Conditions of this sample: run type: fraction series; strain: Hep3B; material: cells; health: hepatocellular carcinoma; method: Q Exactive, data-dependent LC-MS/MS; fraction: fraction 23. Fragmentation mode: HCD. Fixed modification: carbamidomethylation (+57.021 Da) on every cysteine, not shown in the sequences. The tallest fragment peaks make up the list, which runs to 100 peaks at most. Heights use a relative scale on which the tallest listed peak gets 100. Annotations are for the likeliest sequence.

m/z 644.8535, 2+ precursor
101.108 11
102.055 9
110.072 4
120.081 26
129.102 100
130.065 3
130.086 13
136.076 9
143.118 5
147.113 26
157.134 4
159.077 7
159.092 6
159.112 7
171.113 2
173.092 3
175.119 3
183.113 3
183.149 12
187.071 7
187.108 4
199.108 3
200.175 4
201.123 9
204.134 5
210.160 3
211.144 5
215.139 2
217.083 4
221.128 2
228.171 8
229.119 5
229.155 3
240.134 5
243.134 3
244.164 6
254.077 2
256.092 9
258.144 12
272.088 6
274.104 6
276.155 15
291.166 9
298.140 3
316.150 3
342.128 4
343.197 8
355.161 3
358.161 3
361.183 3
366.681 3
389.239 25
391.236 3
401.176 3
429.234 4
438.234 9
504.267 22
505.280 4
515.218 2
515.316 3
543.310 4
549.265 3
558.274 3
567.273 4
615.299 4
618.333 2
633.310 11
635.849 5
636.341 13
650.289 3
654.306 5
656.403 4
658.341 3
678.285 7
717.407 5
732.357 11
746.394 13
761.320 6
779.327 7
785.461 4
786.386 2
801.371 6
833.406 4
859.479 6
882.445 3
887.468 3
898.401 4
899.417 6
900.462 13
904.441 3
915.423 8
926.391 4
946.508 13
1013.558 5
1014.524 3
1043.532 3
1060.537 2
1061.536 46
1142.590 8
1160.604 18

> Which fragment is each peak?
101.11 = a1, 102.06 = imm(E), 129.10 = y1-H2O, 130.09 = y1-NH3, 147.11 = y1, 183.11 = internal-SL-H2O, 200.18 = a2, 201.12 = internal-SL, 210.16 = b2-H2O, 211.14 = b2-NH3, 215.14 = internal-LE-CO, 228.17 = b2, 229.12 = internal-N(deam)L, 243.13 = internal-LE, 258.14 = y2-H2O, 276.16 = y2, 298.14 = internal-DSL-H2O, 316.15 = internal-DSL, 343.20 = b3, 358.16 = internal-LEN(deam), 389.24 = y3, 429.23 = internal-DSLL, 504.27 = y4, 515.32 = a5, 543.31 = b5, 615.30 = y5-H2O, 633.31 = y5, 635.85 = p-H2O^2+, 636.34 = p-NH3^2+, 656.40 = b6, 746.39 = y6, 859.48 = y7, 900.46 = b8, 946.51 = y8, 1013.56 = b9, 1043.53 = y9-H2O, 1061.54 = y9, 1142.59 = b10, 1160.60 = y10

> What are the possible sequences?
KVDSLLEN(deam)LEK, near certain

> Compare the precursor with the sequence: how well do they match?
m/z calculated: 644.8534. Resulting error: +0.2 ppm.

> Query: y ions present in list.
y1, y2, y3, y4, y5, y6, y7, y8, y9 and y10.

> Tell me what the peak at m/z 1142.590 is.
The ion observed at m/z 1142.590 is b10. It represents the first 10 residues (KVDSLLENLE), charge 1+.

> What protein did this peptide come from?
Heterogeneous nuclear ribonucleoprotein C-like 1 (HNRNPCL1, O60812), residues 193 to 203 (shared; other genes: 4).